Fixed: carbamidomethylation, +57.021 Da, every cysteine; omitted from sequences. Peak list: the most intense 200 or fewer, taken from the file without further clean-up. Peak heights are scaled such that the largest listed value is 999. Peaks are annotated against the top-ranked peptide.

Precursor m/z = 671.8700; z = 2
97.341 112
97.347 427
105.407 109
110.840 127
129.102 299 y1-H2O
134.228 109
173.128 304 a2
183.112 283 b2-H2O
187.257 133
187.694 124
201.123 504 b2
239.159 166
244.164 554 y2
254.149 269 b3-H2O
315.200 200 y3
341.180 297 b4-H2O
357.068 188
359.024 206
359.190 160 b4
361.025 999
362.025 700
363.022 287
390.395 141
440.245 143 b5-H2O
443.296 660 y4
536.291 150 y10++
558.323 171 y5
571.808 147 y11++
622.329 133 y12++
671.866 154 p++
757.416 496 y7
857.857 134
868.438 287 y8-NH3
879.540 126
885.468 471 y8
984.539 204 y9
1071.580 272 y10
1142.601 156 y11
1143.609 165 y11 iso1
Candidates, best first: {"VTASVQAQDKAPK": 0.99}
PTMs: none
Molecular formula: C57H99N17O20
Monoisotopic mass: 1341.7252 Da
Error: +0.2 ppm
Explained intensity: 61%
Backbone bonds with an ion: 10 of 12
Order taken from the database: A7-Q8, P12-K13

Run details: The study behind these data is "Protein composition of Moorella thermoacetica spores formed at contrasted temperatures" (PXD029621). Derived from Moorella thermoacetica ATCC 39073. Conditions of this sample: strain: ATCC 39073; material: spores; treatment: sporulation at 55 °C; medium: meat liver agar; extract: total spore protein extract. enzyme=trypsin. Run on Exactive Plus, fragmented with HCD.